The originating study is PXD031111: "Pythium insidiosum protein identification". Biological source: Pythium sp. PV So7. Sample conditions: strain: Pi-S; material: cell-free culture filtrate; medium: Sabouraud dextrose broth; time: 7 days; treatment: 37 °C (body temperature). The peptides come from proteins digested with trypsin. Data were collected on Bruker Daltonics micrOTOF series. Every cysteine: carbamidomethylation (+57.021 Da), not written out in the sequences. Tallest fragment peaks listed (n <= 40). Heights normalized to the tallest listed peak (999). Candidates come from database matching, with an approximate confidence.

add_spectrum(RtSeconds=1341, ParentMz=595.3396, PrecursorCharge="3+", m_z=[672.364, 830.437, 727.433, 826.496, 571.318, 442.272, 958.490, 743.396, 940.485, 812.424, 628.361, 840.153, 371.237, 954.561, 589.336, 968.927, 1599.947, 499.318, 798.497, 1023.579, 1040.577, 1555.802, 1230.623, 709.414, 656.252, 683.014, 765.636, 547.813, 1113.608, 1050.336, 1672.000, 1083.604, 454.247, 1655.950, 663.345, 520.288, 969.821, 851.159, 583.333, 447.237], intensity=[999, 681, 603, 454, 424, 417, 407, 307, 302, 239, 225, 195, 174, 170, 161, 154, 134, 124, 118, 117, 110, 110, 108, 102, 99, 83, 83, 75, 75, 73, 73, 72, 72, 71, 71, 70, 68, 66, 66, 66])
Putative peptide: GKSILEVVQSATEAPVR
Match confidence: 0.99
Mods: none
Share of listed intensity explained: 78%
Cleavages seen: 10 of 16
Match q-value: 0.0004
Source protein: Superoxide dismutase (P43SY_007934, A0AAD5QAV2)
Location: 53-69
Order not fixed by the main ion series: G1-L5, P15-R17
Ions assigned:
  371.24 y3
  442.27 y4
  571.32 y5
  672.36 y6
  743.40 y7
  830.44 y8
  958.49 y9
  499.32 b5
  628.36 b6
  727.43 b7
  826.50 b8
  954.56 b9
  812.42 y8-H2O
  940.49 y9-H2O
  520.29 y10-H2O(2+)
  709.41 b7-H2O
  1023.58 b10-H2O
  547.81 b11-H2O(2+)
  663.35 b13-NH3(2+)
  798.50 a8
  589.34 prec-H2O(3+)